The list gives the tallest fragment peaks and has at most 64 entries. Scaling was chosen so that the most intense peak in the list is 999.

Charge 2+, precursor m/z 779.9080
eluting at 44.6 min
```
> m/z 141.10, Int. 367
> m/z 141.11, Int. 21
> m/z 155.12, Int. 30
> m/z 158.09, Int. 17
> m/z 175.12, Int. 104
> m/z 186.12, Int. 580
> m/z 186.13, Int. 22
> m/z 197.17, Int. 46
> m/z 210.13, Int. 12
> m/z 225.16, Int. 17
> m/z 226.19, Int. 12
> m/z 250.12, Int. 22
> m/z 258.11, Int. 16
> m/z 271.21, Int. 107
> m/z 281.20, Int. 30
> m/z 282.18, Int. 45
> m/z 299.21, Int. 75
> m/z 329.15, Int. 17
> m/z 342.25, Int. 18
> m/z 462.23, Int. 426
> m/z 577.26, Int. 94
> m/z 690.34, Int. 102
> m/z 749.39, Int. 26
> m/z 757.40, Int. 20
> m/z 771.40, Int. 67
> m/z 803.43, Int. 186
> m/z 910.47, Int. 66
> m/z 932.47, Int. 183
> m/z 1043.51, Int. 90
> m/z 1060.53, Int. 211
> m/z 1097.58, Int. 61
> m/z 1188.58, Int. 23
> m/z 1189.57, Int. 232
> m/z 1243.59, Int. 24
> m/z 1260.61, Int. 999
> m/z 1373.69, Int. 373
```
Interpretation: [Carbamidomethyl]-KIAEQELLDASER
Match probability: 0.80
Not ruled out: K[Carbamidomethyl]IAEQELLDASER, probability 0.10
The fragments leave the site open.
Measured neutral mass: 1557.801 Da
Peaks accounted for under the best match: y1-NH3 158.09 | y1 175.12 | b1 186.12 | int EQ 258.11 | a2 271.21 | b2-H2O 281.20 | b2-NH3 282.18 | b2 299.21 | int AEQ 329.15 | a3 342.25 | y4 462.23 | y5 577.26 | y6 690.34 | prec-NH3++ 771.40 | y7 803.43 | y8 932.47 | y9-NH3 1043.51 | y9 1060.53 | b9 1097.58 | y10 1189.57 | y11-NH3 1243.59 | y11 1260.61 | y12 1373.69

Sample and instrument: The material is from Mus musculus. Experimental condition: material: soleus muscle fiber sarcoplasm, laser-microdissected; extract: tryptic digest. Proteins were cut into peptides with trypsin. Instrument of acquisition: Q Exactive.